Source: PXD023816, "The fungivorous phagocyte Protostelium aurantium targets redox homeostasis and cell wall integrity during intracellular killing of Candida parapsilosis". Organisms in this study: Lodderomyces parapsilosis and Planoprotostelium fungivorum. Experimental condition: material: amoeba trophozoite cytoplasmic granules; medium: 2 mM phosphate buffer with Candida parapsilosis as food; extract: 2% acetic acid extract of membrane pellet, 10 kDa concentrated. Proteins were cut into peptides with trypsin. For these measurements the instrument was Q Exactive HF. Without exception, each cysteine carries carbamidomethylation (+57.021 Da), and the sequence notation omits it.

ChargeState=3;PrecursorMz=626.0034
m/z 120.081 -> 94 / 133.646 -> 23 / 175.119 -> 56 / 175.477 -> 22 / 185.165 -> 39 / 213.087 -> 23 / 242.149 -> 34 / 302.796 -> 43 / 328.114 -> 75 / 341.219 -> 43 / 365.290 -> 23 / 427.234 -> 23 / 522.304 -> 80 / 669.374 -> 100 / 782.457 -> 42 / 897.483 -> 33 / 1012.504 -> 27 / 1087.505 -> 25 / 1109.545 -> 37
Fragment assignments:
ion	m/z
y1	175.119
y4	522.304
y5	669.374
y6	782.457
y7	897.483
y8	1012.504
b3	341.219
a2	185.165
int PD	213.087
int LQ	242.149
int PDD	328.114
imm F	120.081
Rank 1: VLQLQNAPDDIFSFIR
Conf.: near certain, 99%
Other contenders: -
PTMs: none; Calculated mass: 1874.9890 Da; Intensity explained: 77%; Backbone bonds with an ion: 7 of 15; From protein: Ice nucleation protein (PROFUN_00189, A0A2P6P0Y4); Organism: Planoprotostelium fungivorum; Observed mass: 1874.988 Da; Order not shown by the fragments: V1-Q3, L4-P8, S13-I15